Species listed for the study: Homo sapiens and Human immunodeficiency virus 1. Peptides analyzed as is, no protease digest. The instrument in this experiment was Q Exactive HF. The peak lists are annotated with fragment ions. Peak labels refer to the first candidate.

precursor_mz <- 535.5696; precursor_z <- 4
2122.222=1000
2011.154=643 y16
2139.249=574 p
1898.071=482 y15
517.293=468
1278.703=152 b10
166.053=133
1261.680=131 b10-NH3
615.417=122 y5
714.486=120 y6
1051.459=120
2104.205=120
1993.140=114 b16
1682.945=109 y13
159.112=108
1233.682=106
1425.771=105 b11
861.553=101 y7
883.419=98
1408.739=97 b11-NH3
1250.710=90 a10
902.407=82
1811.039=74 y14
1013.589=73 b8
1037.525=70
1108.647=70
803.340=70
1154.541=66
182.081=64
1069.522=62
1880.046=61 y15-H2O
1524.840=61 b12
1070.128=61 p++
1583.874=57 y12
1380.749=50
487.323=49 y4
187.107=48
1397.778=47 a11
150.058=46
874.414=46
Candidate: KLSKVWRDQHFVKIQVK
Estimated probability: 99%
Mods: none
Backbone bonds with an ion: 11 of 16
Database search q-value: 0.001
Protein match: Transferrin receptor protein 1 (TFRC, P02786)
Position in protein: 177-193
Precursor neutral mass: 2138.249 Da
Residues the ladder does not order: W6-D8, Q9-H10, I14-V16